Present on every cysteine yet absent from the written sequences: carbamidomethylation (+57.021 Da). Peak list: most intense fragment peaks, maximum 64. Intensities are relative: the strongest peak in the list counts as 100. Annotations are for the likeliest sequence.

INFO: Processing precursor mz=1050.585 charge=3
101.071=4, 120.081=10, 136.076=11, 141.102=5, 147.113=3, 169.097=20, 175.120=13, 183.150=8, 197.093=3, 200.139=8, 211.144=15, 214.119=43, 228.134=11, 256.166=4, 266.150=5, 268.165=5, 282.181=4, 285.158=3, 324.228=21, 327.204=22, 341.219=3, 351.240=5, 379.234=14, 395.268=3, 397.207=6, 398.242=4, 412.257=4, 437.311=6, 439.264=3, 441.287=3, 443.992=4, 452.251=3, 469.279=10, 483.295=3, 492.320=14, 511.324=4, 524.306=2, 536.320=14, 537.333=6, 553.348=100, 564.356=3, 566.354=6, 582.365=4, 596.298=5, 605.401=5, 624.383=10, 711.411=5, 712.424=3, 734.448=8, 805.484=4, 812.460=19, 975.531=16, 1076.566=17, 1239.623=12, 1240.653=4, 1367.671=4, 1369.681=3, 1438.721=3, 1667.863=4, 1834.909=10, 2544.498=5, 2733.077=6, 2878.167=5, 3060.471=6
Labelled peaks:
  175.120 y1
  553.348 y5
  624.383 y6
  711.411 y7
  812.460 y8
  975.531 y9
  1076.566 y10
  1239.623 y11
  1367.671 y12
  1438.721 y13
  1834.909 y17
  214.119 b2
  327.204 b3
  511.324 b5
  582.365 b6
  439.264 y4-NH3
  536.320 y5-NH3
  197.093 b2-NH3
  564.356 b6-H2O
  141.102 internal-AP-CO
  169.097 internal-AP
  183.150 internal-PL-CO
  200.139 internal-NI-CO
  211.144 internal-PL
  228.134 internal-NI
  256.166 internal-IAA
  266.150 internal-PAP
  268.165 internal-PAV
  282.181 internal-APL
  324.228 internal-PLL
  341.219 internal-NII
  379.234 internal-PAPL
  395.268 internal-APLL
  397.207 internal-EPAV
  412.257 internal-NIIA
  437.311 internal-PLLL
  492.320 internal-PAPLL
  566.354 internal-PLLLE
  605.401 internal-PAPLLL
  101.071 imm Q
  136.076 imm Y
Proposed peptides: {"VNIIAAPAPLLLEPAVEAQYTYTSAPPAIR": "99%"}
Formula: C146H233N35O42; Monoisotopic mass: 3148.7172 Da; Share of listed intensity explained: 82%; Backbone bonds with an ion: 15 of 29; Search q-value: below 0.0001; Protein: FecR protein domain-containing protein (HMPREF9195_01861, A0AA87TEE5); Position in protein: 296-325; Precursor neutral mass: 3148.733 Da; Order taken from the database: V1-N2, I4-A5, P7-E13, P14-E17, P26-I29

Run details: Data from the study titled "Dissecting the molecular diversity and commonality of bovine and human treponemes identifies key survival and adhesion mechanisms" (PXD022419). Proteins were cut into peptides with trypsin. These spectra were measured on Q Exactive.